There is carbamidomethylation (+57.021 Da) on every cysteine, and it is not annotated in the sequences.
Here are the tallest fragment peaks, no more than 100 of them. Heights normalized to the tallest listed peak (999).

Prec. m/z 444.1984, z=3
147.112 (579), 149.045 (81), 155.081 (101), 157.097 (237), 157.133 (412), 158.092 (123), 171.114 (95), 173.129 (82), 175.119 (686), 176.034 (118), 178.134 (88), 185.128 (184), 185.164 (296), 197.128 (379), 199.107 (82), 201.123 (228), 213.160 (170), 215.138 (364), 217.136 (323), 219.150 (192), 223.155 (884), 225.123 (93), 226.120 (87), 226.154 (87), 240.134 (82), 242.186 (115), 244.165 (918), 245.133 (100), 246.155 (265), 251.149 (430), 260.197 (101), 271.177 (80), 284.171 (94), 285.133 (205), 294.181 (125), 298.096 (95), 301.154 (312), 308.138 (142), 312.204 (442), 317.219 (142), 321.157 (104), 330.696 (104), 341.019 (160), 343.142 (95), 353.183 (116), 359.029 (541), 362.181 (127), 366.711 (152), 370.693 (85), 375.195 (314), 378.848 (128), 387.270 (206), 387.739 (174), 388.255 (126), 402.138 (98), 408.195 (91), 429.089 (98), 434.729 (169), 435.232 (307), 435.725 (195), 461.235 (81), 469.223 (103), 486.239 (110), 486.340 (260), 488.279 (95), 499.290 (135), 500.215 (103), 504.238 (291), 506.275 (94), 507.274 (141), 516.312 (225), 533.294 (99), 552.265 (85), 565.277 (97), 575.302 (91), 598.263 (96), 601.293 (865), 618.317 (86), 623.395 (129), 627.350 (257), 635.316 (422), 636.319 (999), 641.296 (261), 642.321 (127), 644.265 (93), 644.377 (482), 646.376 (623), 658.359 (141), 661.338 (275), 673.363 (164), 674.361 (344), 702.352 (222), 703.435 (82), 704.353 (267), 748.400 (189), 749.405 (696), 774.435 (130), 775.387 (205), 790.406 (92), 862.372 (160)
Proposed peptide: SPFHCTPEEAR
How sure: near certain
Lower-ranked matches: nothing close
Calculated mass: 1329.5772 Da; Precursor error: -2.9 ppm; Share of listed intensity explained: 17%; Backbone bonds with an ion: 8 of 10; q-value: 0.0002; Measured neutral mass: 1329.573 Da; Termini: one end was not made by the enzyme; Residues whose order the peaks leave open: S1-F3
Interpreted peaks: a2 157.097 | y1-NH3 158.092 | y1 175.119 | y2 246.155 | y5 2+ 301.154 | y3 375.195 | b4 469.223 | y4-H2O 486.239 | y8 2+ 500.215 | y4 504.238 | y5 601.293 | y6 702.352 | y7 862.372

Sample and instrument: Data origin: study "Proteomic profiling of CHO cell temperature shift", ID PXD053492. The sample analysed here came from Cricetulus griseus. The sample: strain: CHO-K1 (monoclonal antibody producing); material: cells; medium: SFM-II; treatment: 37 °C (no shift). Digestion: trypsin. The fragmentation method was HCD, and the measurements were made on Orbitrap Eclipse.